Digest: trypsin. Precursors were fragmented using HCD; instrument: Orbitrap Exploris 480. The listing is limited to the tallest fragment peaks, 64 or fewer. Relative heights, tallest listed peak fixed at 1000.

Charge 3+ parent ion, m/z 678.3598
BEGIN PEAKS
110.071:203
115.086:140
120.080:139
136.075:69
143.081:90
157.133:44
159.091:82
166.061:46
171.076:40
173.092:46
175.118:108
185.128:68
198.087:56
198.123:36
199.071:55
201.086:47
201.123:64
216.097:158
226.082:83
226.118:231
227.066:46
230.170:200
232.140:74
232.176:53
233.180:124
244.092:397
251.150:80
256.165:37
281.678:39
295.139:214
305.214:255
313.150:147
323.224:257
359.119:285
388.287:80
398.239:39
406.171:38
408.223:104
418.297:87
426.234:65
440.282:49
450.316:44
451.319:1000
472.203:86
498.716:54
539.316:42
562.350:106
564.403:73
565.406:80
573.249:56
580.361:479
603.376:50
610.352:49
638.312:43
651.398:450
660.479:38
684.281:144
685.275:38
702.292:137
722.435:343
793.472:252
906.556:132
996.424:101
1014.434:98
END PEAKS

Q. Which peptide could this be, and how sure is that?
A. {"NEDITEPQSILAAAEK[TMTpro]": "99%"}

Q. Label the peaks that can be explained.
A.
451.32	y1
580.36	y2
651.40	y3
722.44	y4
793.47	y5
906.56	y6
244.09	b2
359.12	b3
472.20	b4
573.25	b5
702.29	b6
1014.43	b9
562.35	y2-H2O
281.68	y2-H2O++
226.08	b2-H2O
227.07	b2-NH3
684.28	b6-H2O
996.42	b9-H2O
216.10	a2
115.09	AA-CO internal
143.08	AA internal
157.13	LA-CO internal
173.09	AE-CO internal
185.13	LA internal
198.12	PQ-CO internal
201.09	AE internal
201.12	SI internal
226.12	PQ internal
256.17	LAA internal
295.14	PQS-H2O internal
313.15	PQS internal
426.23	PQSI internal
539.32	PQSIL internal
610.35	PQSILA internal
305.21	cleaved tag

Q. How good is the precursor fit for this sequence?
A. The m/z should be 678.3622 in theory, so the error is -3.6 ppm.